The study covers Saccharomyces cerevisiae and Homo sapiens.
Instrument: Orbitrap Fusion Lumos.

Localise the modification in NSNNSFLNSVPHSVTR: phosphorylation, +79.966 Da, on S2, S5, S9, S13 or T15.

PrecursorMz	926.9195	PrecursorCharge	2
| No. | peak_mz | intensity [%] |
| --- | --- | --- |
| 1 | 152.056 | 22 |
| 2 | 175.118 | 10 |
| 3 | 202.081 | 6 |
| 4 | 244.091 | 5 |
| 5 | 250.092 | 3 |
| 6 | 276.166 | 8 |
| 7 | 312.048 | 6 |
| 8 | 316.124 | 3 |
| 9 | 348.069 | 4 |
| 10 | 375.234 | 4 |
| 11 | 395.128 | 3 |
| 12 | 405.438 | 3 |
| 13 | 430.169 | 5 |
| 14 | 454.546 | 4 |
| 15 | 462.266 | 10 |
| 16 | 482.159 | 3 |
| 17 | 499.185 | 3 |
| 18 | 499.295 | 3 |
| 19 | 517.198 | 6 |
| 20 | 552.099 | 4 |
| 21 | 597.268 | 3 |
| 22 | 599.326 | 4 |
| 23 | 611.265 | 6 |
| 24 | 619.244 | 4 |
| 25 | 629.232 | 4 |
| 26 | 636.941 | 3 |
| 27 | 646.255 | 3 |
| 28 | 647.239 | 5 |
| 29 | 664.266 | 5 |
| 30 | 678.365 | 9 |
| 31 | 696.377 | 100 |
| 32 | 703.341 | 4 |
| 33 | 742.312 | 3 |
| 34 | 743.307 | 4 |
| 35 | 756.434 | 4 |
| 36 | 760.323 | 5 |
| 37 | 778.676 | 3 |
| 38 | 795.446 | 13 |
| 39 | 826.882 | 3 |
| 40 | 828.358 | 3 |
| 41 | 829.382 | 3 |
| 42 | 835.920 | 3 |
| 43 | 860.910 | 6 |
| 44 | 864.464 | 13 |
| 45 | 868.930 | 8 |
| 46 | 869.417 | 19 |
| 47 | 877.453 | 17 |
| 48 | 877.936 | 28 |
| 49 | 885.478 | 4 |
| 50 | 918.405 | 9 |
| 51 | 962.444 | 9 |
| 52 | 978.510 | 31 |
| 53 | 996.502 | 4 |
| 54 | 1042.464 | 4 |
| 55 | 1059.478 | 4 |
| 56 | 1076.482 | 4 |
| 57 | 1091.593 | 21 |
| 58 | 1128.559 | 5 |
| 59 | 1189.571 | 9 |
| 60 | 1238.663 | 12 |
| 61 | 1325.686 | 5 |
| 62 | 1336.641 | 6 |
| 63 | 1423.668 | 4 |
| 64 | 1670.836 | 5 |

The ions y8 at 962.444, y10 at 1189.571 and y11 at 1336.641 fit S9 and not S5. Localization to S9 is in line with y4 at 462.266, y6 at 696.377 and y7 at 795.446; localization to S13 is not. Modification at S9 explains y4 at 462.266, y6 at 696.377 and y7 at 795.446; modification at T15 does not. S9 carries the modification: NSNNSFLNS[+79.9663]VPHSVTR.

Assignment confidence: 99%
Assignments: y1 = 175.118; b2 = 202.081; y2 = 276.166; b3 = 316.124; y3 = 375.234; int(LNS[+79.9663]) = 395.128; b4 = 430.169; y4 = 462.266; b5-18 = 499.185; b5 = 517.198; y5 = 599.326; b6-18 = 646.255; b6-17 = 647.239; b6 = 664.266; y6-18 = 678.365; y6 = 696.377; b7-17 = 760.323; y7 = 795.446; y8-98 = 864.464; p-98(2+) = 877.936; p-17(2+) = 918.405; y8 = 962.444; y9-98 = 978.510; b10-98 = 1059.478; y9 = 1076.482; y10-98 = 1091.593; y10 = 1189.571; y11-98 = 1238.663; y12-98 = 1325.686; y11 = 1336.641; y12 = 1423.668